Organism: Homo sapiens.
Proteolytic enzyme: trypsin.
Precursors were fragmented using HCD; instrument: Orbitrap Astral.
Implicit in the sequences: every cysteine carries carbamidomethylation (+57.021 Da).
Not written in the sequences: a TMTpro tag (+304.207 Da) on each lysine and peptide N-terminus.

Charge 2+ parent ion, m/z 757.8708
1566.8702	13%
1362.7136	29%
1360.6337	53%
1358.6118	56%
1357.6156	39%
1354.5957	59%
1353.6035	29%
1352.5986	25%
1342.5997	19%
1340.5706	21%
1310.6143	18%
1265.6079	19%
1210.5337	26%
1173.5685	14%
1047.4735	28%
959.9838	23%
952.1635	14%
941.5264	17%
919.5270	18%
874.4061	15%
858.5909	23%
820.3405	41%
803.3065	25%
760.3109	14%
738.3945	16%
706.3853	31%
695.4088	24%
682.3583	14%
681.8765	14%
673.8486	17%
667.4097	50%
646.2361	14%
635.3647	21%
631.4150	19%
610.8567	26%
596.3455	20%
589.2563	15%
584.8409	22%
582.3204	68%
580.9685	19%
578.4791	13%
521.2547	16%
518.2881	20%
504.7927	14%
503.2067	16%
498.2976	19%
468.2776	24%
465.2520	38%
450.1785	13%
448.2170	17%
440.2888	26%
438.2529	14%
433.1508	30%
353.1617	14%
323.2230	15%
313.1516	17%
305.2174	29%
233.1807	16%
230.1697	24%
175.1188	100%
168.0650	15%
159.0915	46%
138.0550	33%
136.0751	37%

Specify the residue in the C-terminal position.
It is arginine (R).

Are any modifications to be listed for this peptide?
No modification to report.

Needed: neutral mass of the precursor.
1513.727 Da, i.e. (m/z − 1.00728) × 2.

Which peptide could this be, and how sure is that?
YNLPSWCDR
How sure: good, 95%

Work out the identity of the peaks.
136.08: imm Y
159.09: imm W
175.12: y1
433.15: y3-NH3
450.18: y3
468.28: b1
582.32: b2
667.41: a3
695.41: b3
803.31: y6-NH3
820.34: y6
1047.47: y8